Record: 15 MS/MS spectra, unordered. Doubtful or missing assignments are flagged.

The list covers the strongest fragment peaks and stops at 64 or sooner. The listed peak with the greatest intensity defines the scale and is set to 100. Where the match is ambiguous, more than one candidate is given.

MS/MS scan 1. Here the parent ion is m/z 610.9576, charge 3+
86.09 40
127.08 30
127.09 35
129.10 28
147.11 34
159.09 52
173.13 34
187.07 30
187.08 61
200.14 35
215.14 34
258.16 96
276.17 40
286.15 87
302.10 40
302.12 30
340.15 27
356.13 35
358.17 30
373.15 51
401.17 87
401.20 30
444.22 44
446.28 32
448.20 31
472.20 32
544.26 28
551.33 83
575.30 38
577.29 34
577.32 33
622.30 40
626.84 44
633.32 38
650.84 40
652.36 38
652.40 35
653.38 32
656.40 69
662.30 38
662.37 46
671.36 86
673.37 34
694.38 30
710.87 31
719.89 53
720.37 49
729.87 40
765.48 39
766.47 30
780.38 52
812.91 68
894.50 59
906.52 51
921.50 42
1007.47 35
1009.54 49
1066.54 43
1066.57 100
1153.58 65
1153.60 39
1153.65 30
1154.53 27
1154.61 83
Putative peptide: DAWASPC[+57.0215]HSYPLVATR [90%]
Chemical formula: C81H119N23O24S
Mass error: -0.5 ppm
What each peak is: imm. L/I = 86.09 | imm. W = 159.09 | y2-H2O = 258.16 | y2 = 276.17 | b3 = 373.15 | y4 = 446.28 | y11 2+ = 650.84 | y6 = 656.40 | y13 2+ = 729.87 | y8 = 906.52

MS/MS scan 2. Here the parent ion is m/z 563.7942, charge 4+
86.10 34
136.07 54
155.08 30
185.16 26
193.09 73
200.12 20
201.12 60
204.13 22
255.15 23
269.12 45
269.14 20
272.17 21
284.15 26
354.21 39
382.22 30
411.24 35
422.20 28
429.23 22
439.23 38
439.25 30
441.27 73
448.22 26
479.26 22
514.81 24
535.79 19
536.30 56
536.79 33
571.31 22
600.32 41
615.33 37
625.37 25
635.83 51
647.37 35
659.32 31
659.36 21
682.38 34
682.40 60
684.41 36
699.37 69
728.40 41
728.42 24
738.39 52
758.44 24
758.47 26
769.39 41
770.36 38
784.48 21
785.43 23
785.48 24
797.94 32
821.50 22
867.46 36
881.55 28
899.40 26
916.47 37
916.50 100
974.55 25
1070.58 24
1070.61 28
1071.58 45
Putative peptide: GYPGNIGPVGAAGAPGPHGPVGPAGK [90%]
Chemical formula: C101H154N30O29
Mass error: -0.9 ppm
What each peak is: imm. L/I = 86.10 | y2 = 204.13 | y4-H2O = 354.21 | internal-PGNIG = 439.23 | internal-PVGPAG = 479.26 | y12 2+ = 535.79 | y13 2+ = 571.31 | y7 = 625.37 | b7 = 659.32 | y17 2+ = 699.37 | y10 = 916.50 | y12 = 1070.58

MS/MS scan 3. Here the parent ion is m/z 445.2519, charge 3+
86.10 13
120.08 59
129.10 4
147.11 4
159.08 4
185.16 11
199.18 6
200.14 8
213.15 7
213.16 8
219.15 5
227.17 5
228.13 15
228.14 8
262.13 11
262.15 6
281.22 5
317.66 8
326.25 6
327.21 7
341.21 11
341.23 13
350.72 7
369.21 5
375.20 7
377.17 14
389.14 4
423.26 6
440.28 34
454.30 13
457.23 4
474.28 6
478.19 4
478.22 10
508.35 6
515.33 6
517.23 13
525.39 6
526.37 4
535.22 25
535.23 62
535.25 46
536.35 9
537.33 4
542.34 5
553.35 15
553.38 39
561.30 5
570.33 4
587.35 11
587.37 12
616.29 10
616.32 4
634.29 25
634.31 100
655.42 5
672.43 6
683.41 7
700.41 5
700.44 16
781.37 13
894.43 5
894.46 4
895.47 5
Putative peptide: VLINLFVGTDDK [99%]
Chemical formula: C61H100N14O19
Mass error: +3.7 ppm
What each peak is: imm. L/I = 86.10 | imm. F = 120.08 | y1-H2O = 129.10 | y1 = 147.11 | internal-LI-CO = 199.18 | internal-LI = 227.17 | y6 2+ = 317.66 | b3 = 326.25 | y3 = 377.17 | b4-NH3 = 423.26 | b4 = 440.28 | internal-LINL = 454.30 | internal-NLFV = 474.28 | y4 = 478.22 | y5-H2O = 517.23 | y5 = 535.23 | b5-NH3 = 536.35 | b5 = 553.38 | y10 2+ = 561.30 | y6-H2O = 616.29 | y6 = 634.31 | b6-NH3 = 683.41 | b6 = 700.44 | y7 = 781.37 | y8 = 894.46

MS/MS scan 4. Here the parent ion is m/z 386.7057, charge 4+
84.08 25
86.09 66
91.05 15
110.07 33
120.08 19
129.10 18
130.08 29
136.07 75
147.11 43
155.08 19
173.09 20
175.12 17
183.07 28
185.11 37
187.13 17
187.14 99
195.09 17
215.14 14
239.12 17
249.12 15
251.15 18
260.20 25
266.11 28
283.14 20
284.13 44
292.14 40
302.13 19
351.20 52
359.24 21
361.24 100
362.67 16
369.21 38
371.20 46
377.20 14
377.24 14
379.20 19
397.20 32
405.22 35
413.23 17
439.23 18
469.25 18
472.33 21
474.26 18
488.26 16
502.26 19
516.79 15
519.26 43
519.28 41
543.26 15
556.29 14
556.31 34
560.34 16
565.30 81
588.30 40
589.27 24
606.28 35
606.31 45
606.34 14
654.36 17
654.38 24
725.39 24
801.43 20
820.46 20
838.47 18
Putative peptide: EATIPGHLNSYTIK [99%]
Chemical formula: C69H110N18O22
Mass error: -6.8 ppm
What each peak is: imm. L/I = 86.09 | imm. H = 110.07 | y1-H2O = 129.10 | imm. Y = 136.07 | a2 = 173.09 | b2-H2O = 183.07 | y2 = 260.20 | b3-H2O = 284.13 | b3 = 302.13 | y3 = 361.24 | internal-TIPG = 369.21 | y10 3+ = 377.20 | b4-H2O = 397.20 | y8 2+ = 488.26 | b10-NH3 2+ = 502.26 | y10 2+ = 565.30 | y6 = 725.39 | b8-H2O = 801.43 | y7-H2O = 820.46 | y7 = 838.47

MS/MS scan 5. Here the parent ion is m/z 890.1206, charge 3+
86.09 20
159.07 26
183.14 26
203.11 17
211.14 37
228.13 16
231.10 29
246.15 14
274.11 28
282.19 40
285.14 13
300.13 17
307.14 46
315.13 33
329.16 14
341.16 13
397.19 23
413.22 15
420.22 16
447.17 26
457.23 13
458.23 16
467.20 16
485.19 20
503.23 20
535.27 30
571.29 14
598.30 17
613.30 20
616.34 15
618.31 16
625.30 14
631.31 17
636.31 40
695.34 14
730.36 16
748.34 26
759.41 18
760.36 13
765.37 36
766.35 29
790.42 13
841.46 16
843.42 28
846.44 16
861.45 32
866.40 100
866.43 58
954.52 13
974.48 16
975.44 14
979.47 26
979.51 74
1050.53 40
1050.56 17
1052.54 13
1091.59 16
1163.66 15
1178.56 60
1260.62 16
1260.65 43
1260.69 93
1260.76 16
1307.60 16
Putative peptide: SASSSTINLMVSTEPLALTETDIC[+57.0215]K [90%]
Chemical formula: C111H190N28O43S2
Mass error: +15.6 ppm
What each peak is: y2 = 307.14 | b4-H2O = 315.13 | y3 = 420.22 | internal-TETD = 447.17 | y5 = 636.31 | y12 2+ = 695.34 | b8 = 748.34 | b9-H2O = 843.42 | y7 = 866.40 | b10-NH3 = 975.44 | y8 = 979.47 | y9 = 1050.53 | b12 = 1178.56 | y11 = 1260.65

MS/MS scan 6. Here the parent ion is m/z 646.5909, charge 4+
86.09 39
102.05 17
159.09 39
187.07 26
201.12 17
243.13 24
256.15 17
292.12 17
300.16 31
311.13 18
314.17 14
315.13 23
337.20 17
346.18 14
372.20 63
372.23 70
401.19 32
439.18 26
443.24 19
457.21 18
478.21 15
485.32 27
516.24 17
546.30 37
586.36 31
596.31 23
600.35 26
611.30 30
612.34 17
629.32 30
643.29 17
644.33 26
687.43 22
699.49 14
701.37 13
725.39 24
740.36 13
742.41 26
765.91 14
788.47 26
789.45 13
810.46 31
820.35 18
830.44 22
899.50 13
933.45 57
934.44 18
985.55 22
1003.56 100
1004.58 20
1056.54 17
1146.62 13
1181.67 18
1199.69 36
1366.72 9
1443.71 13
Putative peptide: GELESILWQAEQPVSQTTTLPQK [90%]
Chemical formula: C114H183N29O39
Mass error: +4.5 ppm
What each peak is: b2 = 187.07 | b3 = 300.16 | y3 = 372.23 | internal-QAEQ = 457.21 | y4 = 485.32 | b5 = 516.24 | y5 = 586.36 | y11 2+ = 600.35 | b6-H2O = 611.30 | b6 = 629.32 | b7 = 742.41 | y7 = 788.47 | y8-NH3 = 899.50 | y9-H2O = 985.55 | y9 = 1003.56 | b9 = 1056.54 | y11-H2O = 1181.67 | y11 = 1199.69

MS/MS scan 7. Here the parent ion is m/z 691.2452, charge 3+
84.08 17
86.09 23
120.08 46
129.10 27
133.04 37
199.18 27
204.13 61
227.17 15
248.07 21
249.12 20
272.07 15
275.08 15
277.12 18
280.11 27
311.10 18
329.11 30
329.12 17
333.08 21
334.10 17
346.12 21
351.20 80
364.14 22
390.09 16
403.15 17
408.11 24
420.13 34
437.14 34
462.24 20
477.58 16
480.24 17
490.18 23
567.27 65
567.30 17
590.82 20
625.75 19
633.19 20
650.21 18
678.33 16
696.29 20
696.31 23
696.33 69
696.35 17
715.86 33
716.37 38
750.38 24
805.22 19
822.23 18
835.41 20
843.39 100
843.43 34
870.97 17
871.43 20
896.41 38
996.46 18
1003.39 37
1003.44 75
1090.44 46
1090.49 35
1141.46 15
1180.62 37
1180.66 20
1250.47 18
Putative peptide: GDC[+57.0215]SC[+57.0215]NQC[+57.0215]SC[+57.0215]FESEFGK [99%]
Chemical formula: C80H118N24O33S4
Mass error: -1.8 ppm
What each peak is: imm. F = 120.08 | y1-H2O = 129.10 | imm. C(cam) = 133.04 | y2 = 204.13 | b3 = 333.08 | internal-ESE = 346.12 | y3 = 351.20 | internal-C[+57.0215]FE = 437.14 | y4 = 480.24 | y5 = 567.27 | y10 2+ = 625.75 | y6 = 696.31 | b7-NH3 = 805.22 | b7 = 822.23 | y7 = 843.39 | y8 = 1003.39 | y9 = 1090.44 | y10 = 1250.47

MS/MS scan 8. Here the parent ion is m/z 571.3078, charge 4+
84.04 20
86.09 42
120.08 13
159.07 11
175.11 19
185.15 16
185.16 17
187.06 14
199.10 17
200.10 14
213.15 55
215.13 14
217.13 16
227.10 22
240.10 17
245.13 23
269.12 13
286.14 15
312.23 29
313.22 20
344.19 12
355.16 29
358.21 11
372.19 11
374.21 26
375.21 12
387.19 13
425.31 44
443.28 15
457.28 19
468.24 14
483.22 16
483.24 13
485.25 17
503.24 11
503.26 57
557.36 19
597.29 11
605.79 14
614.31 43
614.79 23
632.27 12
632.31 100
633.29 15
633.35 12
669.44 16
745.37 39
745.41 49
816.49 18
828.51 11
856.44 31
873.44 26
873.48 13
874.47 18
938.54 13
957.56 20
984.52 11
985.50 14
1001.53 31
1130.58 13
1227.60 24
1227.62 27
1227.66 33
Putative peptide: IVVLMLTGEVPEQQLEEAQR [90%]
Chemical formula: C99H168N26O33S
Mass error: +1.4 ppm
What each peak is: b3 = 312.23 | internal-PEQ = 355.16 | internal-LML = 358.21 | y3 = 374.21 | internal-TGEV = 387.19 | b4 = 425.31 | internal-PEQQ = 483.22 | y4-H2O = 485.25 | y4 = 503.26 | y10-NH3 2+ = 605.79 | y10 2+ = 614.31 | y5 = 632.31 | b6 = 669.44 | y6 = 745.37 | y7 = 873.44 | b9-H2O = 938.54 | y10 = 1227.60

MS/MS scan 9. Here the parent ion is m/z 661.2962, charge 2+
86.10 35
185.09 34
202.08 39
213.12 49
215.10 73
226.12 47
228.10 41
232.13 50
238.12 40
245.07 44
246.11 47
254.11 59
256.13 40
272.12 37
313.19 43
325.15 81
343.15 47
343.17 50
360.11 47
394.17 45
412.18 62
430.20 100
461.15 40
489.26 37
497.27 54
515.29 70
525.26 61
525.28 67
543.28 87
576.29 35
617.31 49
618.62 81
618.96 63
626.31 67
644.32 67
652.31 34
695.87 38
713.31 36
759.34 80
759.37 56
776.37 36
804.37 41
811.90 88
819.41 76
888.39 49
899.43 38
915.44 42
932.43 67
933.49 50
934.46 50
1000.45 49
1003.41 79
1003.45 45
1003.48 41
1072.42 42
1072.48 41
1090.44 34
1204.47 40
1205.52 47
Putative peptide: SPSASITDEDSNV [90%]
Chemical formula: C52H84N14O26
Mass error: +7.4 ppm
What each peak is: imm. L/I = 86.10 | b2 = 185.09 | y2-NH3 = 215.10 | internal-PSA-H2O = 238.12 | b3-H2O = 254.11 | internal-PSA = 256.13 | b3 = 272.12 | b4-H2O = 325.15 | b4 = 343.17 | b5-H2O = 412.18 | b5 = 430.20 | internal-TDED = 461.15 | b6-H2O = 525.26 | b6 = 543.28 | b7-H2O = 626.31 | b7 = 644.32 | b8 = 759.34 | b9 = 888.39 | b10 = 1003.41 | b11-H2O = 1072.42 | b11 = 1090.44 | b12 = 1204.47

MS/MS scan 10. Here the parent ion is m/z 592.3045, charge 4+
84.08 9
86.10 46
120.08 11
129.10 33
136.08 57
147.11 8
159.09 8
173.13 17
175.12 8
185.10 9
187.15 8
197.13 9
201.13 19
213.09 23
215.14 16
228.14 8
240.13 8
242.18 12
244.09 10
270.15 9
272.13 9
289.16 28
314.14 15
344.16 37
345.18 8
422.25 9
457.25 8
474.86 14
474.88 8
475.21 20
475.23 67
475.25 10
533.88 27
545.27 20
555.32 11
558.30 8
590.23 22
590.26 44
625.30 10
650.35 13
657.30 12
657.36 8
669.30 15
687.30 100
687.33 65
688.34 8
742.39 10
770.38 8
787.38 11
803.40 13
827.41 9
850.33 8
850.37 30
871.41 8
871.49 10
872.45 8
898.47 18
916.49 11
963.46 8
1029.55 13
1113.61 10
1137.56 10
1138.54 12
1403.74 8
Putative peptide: LKPDTPYTITVSSLYPDGEGGR [99%]
Chemical formula: C105H164N26O36
Mass error: +3.7 ppm
What each peak is: imm. K-NH3 = 84.08 | imm. L/I = 86.10 | imm. Y = 136.08 | y1 = 175.12 | internal-TI-CO = 187.15 | internal-TI-H2O = 197.13 | internal-TI = 215.14 | b2 = 242.18 | y3-NH3 = 272.13 | y3 = 289.16 | y7 2+ = 344.16 | y5 = 475.23 | internal-PYTI = 475.25 | b5 = 555.32 | y6 = 590.26 | b12-NH3 2+ = 650.35 | y7-H2O = 669.30 | y7 = 687.30 | y8 = 850.37 | b8-H2O = 898.47 | b8 = 916.49 | y9 = 963.46 | b9 = 1029.55 | b13 = 1403.74

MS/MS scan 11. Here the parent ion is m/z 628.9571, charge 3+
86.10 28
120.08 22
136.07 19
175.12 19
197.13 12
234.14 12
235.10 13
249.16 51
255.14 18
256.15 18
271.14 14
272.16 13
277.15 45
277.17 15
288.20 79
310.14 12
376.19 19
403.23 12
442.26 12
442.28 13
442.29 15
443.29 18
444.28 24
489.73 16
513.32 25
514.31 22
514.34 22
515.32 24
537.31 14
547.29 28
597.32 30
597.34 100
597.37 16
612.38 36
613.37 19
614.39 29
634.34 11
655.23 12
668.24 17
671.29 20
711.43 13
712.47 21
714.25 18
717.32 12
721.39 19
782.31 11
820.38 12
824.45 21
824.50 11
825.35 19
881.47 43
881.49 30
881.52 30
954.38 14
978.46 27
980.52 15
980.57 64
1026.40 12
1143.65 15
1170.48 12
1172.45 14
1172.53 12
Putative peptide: LDFIESDSPC[+57.0215]SSEALSK [90%]
Chemical formula: C79H125N19O32S
Mass error: +1.9 ppm
What each peak is: imm. L/I = 86.10 | imm. F = 120.08 | y2 = 234.14 | b3 = 376.19 | y9 2+ = 489.73 | y6 = 634.34 | y7 = 721.39 | b7 = 820.38 | y9 = 978.46

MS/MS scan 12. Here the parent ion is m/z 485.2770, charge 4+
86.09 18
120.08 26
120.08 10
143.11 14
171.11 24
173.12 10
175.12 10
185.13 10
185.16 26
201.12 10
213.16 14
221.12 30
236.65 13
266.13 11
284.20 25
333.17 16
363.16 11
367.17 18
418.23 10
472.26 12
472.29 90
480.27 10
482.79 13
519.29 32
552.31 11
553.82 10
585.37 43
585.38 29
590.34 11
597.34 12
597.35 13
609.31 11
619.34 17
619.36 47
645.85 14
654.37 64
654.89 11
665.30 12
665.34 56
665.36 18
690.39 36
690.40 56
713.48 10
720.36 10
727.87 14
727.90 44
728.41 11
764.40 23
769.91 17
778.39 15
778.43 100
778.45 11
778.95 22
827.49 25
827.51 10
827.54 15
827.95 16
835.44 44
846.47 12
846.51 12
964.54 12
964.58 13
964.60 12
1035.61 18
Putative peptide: VALVTFNSAAHNKPSLIR [99%]
Chemical formula: C87H144N26O24
Mass error: -3.0 ppm
What each peak is: imm. L/I = 86.09 | b2 = 171.11 | y1 = 175.12 | b3 = 284.20 | internal-SAAH = 367.17 | y8 2+ = 482.79 | y14 3+ = 519.29 | y15 3+ = 552.31 | y10 2+ = 553.82 | y5 = 585.37 | y11 2+ = 597.34 | y12-NH3 2+ = 645.85 | y12 2+ = 654.37 | y6 = 713.48 | y13 2+ = 727.90 | y14-NH3 2+ = 769.91 | y14 2+ = 778.43 | y7 = 827.51 | y15 2+ = 827.95 | y8 = 964.58 | y9 = 1035.61

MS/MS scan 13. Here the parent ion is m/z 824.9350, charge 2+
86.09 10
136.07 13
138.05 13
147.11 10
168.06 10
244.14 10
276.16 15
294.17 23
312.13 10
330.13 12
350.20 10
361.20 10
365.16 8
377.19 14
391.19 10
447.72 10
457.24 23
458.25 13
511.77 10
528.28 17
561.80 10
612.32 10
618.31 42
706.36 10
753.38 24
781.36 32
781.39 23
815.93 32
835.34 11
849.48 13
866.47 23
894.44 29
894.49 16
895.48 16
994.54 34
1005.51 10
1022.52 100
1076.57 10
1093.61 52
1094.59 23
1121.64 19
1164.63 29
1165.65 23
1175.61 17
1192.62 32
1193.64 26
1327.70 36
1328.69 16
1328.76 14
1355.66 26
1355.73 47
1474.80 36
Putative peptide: RSPYNYLQVAYFK [99%]
Chemical formula: C79H113N19O20
Mass error: +8.8 ppm
What each peak is: b2 = 244.14 | b6 2+ = 391.19 | b7 2+ = 447.72 | y3 = 457.24 | y4 = 528.28 | b5 = 618.31 | b6 = 781.36 | parent-H2O 2+ = 815.93 | b7 = 894.44 | b8 = 1022.52 | b10 = 1192.62 | b11 = 1355.66

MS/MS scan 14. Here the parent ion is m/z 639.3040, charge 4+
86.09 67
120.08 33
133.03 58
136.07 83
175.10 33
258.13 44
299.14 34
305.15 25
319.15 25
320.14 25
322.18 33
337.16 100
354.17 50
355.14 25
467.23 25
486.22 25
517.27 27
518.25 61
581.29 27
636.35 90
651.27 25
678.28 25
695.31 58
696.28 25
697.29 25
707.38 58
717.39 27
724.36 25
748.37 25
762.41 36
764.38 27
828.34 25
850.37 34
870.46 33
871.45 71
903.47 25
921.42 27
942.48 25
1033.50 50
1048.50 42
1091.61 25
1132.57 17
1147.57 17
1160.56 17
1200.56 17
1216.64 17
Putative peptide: HAQPTC[+57.0215]PGAQLC[+57.0215]TVYYASLNFR [90%]
Chemical formula: C112H168N32O33S2
Mass error: -0.9 ppm
What each peak is: b3-H2O = 319.15 | b3-NH3 = 320.14 | y2 = 322.18 | b3 = 337.16 | internal-PGAQ = 354.17 | y5 = 636.35 | b6-NH3 = 678.28 | y6 = 707.38 | y7 = 870.46 | y8 = 1033.50 | y9 = 1132.57 | y21-NH3 2+ = 1200.56

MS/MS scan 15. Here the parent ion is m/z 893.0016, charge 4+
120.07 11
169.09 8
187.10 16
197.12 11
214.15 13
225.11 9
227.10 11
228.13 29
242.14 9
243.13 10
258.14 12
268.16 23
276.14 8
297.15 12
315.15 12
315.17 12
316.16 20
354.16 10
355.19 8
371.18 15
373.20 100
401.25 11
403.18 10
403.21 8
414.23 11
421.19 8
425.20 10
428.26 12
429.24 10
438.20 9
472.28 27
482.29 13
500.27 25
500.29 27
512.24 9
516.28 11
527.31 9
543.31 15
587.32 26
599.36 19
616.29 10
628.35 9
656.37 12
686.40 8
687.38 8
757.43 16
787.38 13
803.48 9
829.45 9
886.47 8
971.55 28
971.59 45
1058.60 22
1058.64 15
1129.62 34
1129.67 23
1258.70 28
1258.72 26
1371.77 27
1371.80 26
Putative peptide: VVAATTQGVPESILPPSITALSAVALHLSWSVPEK [60%]
What each peak is: y4-NH3 2+ = 228.13 | y3 = 373.20 | y4 = 472.28 | b6 = 543.31 | y24 2+ = 1258.72 | y26 2+ = 1371.77

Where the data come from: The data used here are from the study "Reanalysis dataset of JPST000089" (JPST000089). The analysed material came from Homo sapiens. Peptides were identified with three search engines combined by a search-engine-independent score at 1% false discovery rate. Runs appear to be repeated analyses of one cell line without experimental groups. Fibroblast protein digest analysed without prefractionation on a 2 m monolithic silica C18 capillary column, TripleTOF 5600; searched with ProteinPilot, X!Tandem and Comet against UniProt/Swiss-Prot human, 1% FDR by target-decoy. The peptides come from proteins digested with trypsin. Measurements were performed with TripleTOF 5600 as the instrument.